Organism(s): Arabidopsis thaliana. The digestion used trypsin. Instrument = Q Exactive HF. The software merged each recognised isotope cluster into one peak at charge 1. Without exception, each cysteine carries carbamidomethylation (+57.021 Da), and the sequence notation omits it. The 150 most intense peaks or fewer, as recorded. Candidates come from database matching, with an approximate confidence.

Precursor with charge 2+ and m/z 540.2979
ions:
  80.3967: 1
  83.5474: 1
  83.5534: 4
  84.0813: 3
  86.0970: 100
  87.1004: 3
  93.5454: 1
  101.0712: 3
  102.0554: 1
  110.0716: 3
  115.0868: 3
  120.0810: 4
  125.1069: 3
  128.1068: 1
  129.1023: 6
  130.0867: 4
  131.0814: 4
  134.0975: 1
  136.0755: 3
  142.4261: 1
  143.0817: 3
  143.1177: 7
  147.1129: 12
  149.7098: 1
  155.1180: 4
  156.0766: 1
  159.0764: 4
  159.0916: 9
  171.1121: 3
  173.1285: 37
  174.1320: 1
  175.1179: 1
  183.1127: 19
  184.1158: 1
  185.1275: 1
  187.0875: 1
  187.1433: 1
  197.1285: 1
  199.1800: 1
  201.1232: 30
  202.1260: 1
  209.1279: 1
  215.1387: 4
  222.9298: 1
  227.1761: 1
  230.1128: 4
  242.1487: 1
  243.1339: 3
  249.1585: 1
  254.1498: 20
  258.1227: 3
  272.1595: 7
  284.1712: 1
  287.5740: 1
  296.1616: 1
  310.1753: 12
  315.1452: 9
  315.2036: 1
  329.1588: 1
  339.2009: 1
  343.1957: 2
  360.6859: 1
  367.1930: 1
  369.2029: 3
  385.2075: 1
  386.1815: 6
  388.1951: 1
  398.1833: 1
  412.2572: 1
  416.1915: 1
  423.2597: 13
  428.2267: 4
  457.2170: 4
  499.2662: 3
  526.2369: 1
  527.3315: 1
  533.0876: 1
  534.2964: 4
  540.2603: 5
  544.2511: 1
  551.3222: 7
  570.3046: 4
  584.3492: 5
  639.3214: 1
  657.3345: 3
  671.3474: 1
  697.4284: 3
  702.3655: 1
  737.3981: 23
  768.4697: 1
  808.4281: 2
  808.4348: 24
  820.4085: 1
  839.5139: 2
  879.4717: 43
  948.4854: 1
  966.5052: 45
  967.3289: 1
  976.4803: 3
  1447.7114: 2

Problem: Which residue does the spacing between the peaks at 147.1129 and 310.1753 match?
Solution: Between the peaks lies a gap of 163.0624, matching tyrosine (Y), for which the residue mass is 163.0633.

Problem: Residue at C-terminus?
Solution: Lysine, written K.

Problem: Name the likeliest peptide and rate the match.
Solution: LSAAWQLYK [99%]

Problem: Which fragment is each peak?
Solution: 84.0813: imm(K-NH3), 86.0970: imm(L/I), 87.1004: imm(L/I) M+1, 101.0712: imm(Q), 115.0868: int(AA-CO), 129.1023: y1-H2O, 130.0867: y1-NH3, 131.0814: int(SA-CO), 136.0755: imm(Y), 143.0817: int(AA), 147.1129: y1, 159.0764: int(SA), 159.0916: imm(W), 173.1285: a2, 174.1320: a2 M+1, 183.1127: b2-H2O, 184.1158: b2-H2O M+1, 201.1232: b2, 202.1260: b2 M+1, 230.1128: int(SAA), 242.1487: int(QL), 254.1498: b3-H2O, 258.1227: int(AW), 272.1595: b3, 310.1753: y2, 315.1452: int(WQ), 315.2036: a4, 329.1588: int(AAW), 343.1957: b4, 360.6859: y5-NH3^2, 369.2029: y5^2, 386.1815: int(AWQ), 416.1915: int(SAAW), 423.2597: y3, 428.2267: int(WQL), 457.2170: int(AAWQ), 499.2662: int(AWQL), 534.2964: y4-NH3, 551.3222: y4, 639.3214: b6-H2O, 657.3345: b6, 737.3981: y5, 808.4348: y6, 879.4717: y7, 948.4854: y8-H2O, 966.5052: y8

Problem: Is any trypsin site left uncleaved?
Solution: None were missed.

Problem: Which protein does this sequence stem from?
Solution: Phosphoenolpyruvate carboxylase 2 (PPC2, Q5GM68), residues 604 to 612; the same sequence is also encoded elsewhere (other genes: 5).

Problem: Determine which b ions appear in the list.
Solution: b2, b3, b4 and b6.